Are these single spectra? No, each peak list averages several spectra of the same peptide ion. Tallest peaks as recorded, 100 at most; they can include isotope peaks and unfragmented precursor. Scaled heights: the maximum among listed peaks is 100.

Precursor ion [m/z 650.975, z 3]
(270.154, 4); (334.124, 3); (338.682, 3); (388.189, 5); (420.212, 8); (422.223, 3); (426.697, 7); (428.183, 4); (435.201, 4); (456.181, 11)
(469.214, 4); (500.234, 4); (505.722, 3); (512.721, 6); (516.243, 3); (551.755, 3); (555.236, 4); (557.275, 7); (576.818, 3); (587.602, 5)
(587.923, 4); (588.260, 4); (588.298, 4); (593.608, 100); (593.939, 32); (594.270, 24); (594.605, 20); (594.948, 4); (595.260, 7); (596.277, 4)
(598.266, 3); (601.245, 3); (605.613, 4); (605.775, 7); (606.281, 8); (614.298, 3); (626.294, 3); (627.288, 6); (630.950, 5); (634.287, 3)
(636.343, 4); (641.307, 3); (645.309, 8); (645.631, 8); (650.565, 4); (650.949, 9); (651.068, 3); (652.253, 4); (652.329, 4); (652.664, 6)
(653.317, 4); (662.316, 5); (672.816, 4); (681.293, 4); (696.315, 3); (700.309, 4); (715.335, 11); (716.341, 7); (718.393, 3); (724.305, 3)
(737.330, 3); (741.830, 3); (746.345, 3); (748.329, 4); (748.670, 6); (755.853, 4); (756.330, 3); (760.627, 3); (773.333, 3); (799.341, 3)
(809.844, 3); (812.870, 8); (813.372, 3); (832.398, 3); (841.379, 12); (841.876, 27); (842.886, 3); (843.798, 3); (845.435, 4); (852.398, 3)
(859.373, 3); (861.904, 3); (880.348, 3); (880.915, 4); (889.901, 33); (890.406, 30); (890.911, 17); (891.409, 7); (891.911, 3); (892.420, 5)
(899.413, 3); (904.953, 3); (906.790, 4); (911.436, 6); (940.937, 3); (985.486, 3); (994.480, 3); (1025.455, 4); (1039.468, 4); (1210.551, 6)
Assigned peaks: 593.608: y16+++ | 889.901: y16++ | 593.939: y16+++ M+1 | 890.406: y16++ M+1 | 594.270: y16+++ M+2 | 594.605: y16+++ M+3 | 890.911: y16++ M+2 | 841.379: y15++ | 715.335: y6+ | 456.181: int. PGDW | 606.281: y11++ M+1 | 812.870: y14++ | 420.212: y3+ | 716.341: y6+ M+1 | 605.775: y11++ | 426.697: y7++ | 891.409: y16++ M+3 | 557.275: y4+ | 627.288: y17+++ | 1210.551: y11+ | 662.316: y12++ | 596.277: y5-H2O+ | 880.915: y16-H2O++ | 653.317: y12-H2O++ | 809.844: b16++ | 746.345: y13-H2O++ | 614.298: y5+ | 813.372: y14++ M+1 | 852.398: y7+ | 516.243: int. DWLT
Matches: {"ATPGDWLTAGEHTGHSWK": "secure"}
Molecular formula: C87H123N25O27
Backbone bonds with an ion: 12 of 17
Order not fixed by the main ion series: D5-W6, T8-E11, W17-K18

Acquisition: Sample species: Zea mays. MS/MS fragmentation: CID.